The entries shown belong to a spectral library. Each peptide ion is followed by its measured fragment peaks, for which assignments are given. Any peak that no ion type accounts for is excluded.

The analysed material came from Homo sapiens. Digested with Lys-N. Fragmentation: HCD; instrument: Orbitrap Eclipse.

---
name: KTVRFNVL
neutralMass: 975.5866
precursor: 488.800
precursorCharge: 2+
moz: [848.496, 845.493, 830.488, 828.471, 747.447, 746.428, 729.403, 631.350, 480.281, 479.791, 423.252, 414.738, 373.720, 365.205, 231.171, 132.102, 120.080]
abundance: [100, 10, 8, 6, 50, 37, 23, 6, 13, 9, 19, 9, 13, 20, 7, 17, 12]
ann: ["y7", "b7", "y7-H2O", "b7-NH3", "y6", "b6", "b6-NH3", "y5-NH3", "prec-NH3++", "prec-H2O++", "b7++", "b7-NH3++", "b6++", "b6-NH3++", "y2", "y1", "immonium F"]
Chance of being right: 0.95

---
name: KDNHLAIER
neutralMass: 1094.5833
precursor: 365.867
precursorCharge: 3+
moz: [738.425, 601.363, 495.230, 488.280, 484.251, 478.202, 475.737, 467.237, 417.245, 369.716, 360.191, 304.161, 287.135, 248.117, 239.606, 185.129, 175.118, 157.134]
abundance: [4, 38, 34, 100, 16, 31, 12, 11, 34, 14, 13, 9, 8, 6, 16, 4, 35, 9]
ann: ["y6", "y5", "b4", "y4", "y8++", "b4-NH3", "y8-NH3++", "a4", "y3", "y6++", "prec-NH3+++", "y2", "y2-NH3", "b4++", "b4-NH3++", "LA internal", "y1", "LA-CO internal"]
Chance of being right: 0.99

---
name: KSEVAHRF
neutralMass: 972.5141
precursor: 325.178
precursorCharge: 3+
moz: [758.394, 740.386, 629.349, 612.325, 530.281, 513.254, 464.274, 459.244, 444.245, 427.219, 423.215, 416.252, 414.212, 387.184, 379.701, 370.692, 365.204, 345.177, 328.149, 322.186, 319.502, 316.148, 315.178, 305.163, 294.167, 265.644, 230.126, 217.081, 216.134, 209.103, 199.107, 199.071, 189.086, 181.108, 171.113, 166.086, 143.118, 120.081]
abundance: [5, 2, 68, 3, 100, 3, 3, 64, 4, 7, 32, 2, 4, 2, 8, 14, 3, 6, 10, 20, 26, 9, 20, 1, 5, 15, 22, 59, 2, 4, 3, 3, 42, 1, 5, 2, 3, 9]
ann: ["y6", "y6-H2O", "y5", "y5-NH3", "y4", "y4-NH3", "VAHR internal", "y3", "b4", "b4-NH3", "y7++", "a4", "y7-H2O++", "SEVA internal", "y6++", "y6-H2O++", "AHR internal", "b3", "b3-NH3", "y2", "prec-NH3+++", "SEV internal", "y5++", "y2-NH3", "HR internal", "y4++", "y3++", "SE internal", "b2", "AH internal", "b2-NH3", "SE-H2O internal", "SE-CO internal", "AH-CO internal", "VA internal", "y1", "VA-CO internal", "immonium F"]
Chance of being right: 0.99